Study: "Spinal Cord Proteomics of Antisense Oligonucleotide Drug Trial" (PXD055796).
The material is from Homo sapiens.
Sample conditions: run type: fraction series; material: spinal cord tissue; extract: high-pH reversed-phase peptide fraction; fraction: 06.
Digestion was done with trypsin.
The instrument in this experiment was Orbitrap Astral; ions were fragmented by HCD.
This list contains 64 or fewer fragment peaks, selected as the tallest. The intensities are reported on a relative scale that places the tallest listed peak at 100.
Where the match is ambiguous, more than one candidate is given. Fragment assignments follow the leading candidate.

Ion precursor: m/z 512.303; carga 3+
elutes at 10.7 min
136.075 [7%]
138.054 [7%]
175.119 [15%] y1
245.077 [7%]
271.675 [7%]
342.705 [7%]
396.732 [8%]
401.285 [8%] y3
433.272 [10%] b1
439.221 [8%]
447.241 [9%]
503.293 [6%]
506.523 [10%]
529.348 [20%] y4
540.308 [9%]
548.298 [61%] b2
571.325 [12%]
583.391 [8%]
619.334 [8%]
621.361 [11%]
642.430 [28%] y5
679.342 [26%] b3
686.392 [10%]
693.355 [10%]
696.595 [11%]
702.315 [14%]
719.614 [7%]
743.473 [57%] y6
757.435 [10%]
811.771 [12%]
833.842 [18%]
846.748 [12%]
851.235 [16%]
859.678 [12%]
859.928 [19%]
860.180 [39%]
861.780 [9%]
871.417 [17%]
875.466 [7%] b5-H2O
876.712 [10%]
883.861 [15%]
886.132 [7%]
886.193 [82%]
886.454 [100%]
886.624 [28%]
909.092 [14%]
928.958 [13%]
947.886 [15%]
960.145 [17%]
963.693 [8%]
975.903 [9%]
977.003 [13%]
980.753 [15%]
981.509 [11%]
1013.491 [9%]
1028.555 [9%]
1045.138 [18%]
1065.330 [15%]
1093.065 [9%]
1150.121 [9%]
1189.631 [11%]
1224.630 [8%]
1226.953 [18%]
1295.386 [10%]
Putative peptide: [TMTpro]-QDMLTLQIIR
Estimated probability: 0.99
Cleavages seen: 8 of 9; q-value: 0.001; Species: Homo sapiens